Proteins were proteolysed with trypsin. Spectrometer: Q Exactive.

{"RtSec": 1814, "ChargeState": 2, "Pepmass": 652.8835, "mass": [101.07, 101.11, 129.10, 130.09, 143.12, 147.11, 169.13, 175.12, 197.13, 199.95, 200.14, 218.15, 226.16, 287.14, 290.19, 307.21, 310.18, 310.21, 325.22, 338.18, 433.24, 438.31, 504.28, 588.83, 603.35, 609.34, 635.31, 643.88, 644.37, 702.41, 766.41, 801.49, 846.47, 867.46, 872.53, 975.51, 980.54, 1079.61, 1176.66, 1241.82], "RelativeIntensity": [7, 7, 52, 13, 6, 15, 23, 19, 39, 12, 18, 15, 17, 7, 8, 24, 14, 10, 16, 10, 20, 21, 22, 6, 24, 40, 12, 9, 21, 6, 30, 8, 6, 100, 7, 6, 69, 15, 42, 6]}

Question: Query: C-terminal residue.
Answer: Residue: lysine (K).

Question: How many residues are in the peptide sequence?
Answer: Length: 12 residues.

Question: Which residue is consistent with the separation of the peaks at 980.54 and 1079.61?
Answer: The interval measures 99.07 and matches valine (V), residue mass 99.07.

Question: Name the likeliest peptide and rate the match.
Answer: KPVITYVASQAK
Conf.: 99%

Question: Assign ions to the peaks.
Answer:
y8+ 867.46
y9+ 980.54
y1-H2O+ 129.10
y11+ 1176.66
internal-PV 197.13
y7+ 766.41
b3-H2O+ 307.21
y6+ 603.35
internal-PV-CO 169.13
y5+ 504.28
b4+ 438.31
p-NH3++ 644.37
y4+ 433.24
y2-H2O+ 200.14
b2+ 226.16
b3+ 325.22
y10+ 1079.61
y2+ 218.15
y1+ 147.11
y1-NH3+ 130.09
internal-PVI 310.21
p-H2O++ 643.88
b7+ 801.49
b8+ 872.53
a1+ 101.11
internal-ASQ 287.14
imm Q 101.07
b6+ 702.41
y11++ 588.83

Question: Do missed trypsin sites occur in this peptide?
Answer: No site was missed.